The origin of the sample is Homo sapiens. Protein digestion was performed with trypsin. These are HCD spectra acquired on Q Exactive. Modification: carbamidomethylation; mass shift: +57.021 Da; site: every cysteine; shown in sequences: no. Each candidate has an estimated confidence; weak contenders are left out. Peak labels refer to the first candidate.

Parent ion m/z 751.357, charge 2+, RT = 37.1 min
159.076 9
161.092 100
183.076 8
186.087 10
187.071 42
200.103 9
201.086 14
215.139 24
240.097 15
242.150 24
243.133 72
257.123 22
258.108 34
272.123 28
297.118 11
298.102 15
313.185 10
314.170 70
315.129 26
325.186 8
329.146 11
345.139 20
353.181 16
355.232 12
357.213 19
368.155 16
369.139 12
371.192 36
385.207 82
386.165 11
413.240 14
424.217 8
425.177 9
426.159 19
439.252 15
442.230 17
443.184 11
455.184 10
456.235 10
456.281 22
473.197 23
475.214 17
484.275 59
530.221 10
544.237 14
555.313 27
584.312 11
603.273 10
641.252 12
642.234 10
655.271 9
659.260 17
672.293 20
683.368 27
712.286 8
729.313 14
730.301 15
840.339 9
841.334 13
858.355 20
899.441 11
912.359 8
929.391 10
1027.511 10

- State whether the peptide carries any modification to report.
  Negative.

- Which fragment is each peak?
  - y2, 161.092
- y5, 475.214
- y6, 603.273
- b2, 243.133
- b3, 314.170
- b4, 385.207
- b5, 484.275
- b6, 555.313
- b7, 683.368
- b9, 899.441
- b10, 1027.511
- y3-H2O, 272.123
- y4-H2O, 329.146
- y9-H2O, 929.391
- a2, 215.139
- a4, 357.213
- a5, 456.281
- int. GE-CO, 159.076
- int. EA-H2O, 183.076
- int. QG, 186.087
- int. GE, 187.071
- int. AQ, 200.103
- int. EA, 201.086
- int. EQ-H2O, 240.097
- int. AAV, 242.150
- int. QQ, 257.123
- int. EQ, 258.108
- int. QGE-H2O, 297.118
- int. AAVA, 313.185
- int. QGE, 315.129
- int. QSE, 345.139
- int. EQQ-H2O, 368.155
- int. EAAV, 371.192
- int. EQQ, 386.165
- int. QSEQ, 473.197

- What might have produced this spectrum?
    LEAAVAQSEQQGEAA | very high

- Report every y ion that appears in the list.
  y2, y5 and y6.